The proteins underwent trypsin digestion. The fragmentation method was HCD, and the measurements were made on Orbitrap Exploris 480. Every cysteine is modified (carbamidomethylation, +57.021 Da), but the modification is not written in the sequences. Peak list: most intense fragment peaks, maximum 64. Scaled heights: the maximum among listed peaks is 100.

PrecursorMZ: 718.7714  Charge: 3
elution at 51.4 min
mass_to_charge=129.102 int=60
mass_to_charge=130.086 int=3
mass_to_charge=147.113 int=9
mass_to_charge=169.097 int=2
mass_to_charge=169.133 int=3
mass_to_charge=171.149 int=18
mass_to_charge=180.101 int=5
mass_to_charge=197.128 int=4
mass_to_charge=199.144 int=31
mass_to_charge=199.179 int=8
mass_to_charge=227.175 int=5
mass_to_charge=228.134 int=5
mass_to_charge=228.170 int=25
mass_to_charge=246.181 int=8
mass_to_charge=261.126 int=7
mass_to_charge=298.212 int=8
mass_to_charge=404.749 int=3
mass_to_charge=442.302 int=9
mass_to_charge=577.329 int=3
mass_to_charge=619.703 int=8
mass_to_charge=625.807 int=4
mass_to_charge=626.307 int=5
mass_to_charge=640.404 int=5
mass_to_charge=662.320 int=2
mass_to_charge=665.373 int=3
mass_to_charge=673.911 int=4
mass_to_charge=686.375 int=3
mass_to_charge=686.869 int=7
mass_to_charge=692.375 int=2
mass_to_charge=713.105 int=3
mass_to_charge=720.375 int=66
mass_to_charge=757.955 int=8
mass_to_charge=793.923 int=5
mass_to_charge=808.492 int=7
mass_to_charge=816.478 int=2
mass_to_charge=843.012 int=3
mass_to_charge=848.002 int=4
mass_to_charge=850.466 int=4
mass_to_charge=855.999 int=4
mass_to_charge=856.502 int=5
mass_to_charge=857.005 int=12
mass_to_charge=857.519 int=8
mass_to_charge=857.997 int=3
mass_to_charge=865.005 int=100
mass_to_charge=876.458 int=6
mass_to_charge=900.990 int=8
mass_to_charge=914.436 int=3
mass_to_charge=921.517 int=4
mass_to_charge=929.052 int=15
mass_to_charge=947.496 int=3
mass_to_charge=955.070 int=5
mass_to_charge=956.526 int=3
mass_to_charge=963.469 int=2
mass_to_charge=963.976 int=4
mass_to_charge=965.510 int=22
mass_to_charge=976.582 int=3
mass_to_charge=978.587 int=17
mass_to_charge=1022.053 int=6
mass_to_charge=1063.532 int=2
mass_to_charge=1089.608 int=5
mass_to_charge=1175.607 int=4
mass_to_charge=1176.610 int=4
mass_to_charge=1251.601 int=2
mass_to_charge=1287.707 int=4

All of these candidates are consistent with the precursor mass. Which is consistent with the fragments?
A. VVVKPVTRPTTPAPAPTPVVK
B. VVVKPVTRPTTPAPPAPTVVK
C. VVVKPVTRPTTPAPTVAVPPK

VVVKPVTRPTTPAPAPTPVVK, choice A. Matched b and y fragment ions: 17 for A, 13 for B and 12 for C.

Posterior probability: 99%
Fragment ions: 129.102 = y1-H2O+, 130.086 = y1-NH3+, 147.113 = y1+, 169.097 = internal-PA, 169.133 = internal-PV-CO, 171.149 = a2+, 197.128 = internal-PV, 199.144 = b2+, 228.170 = y2-H2O+, 246.181 = y2+, 298.212 = b3+, 404.749 = y8++, 442.302 = y4+, 619.703 = y18+++, 640.404 = y6+, 673.911 = b13++, 757.955 = b15++, 808.492 = y8+, 816.478 = y16++, 848.002 = b17-H2O++, 855.999 = y17-H2O++, 856.502 = y17-H2O++ iso1, 857.005 = b17++, 865.005 = y17++, 929.052 = y18++, 955.070 = b19++, 976.582 = y10+, 978.587 = y19++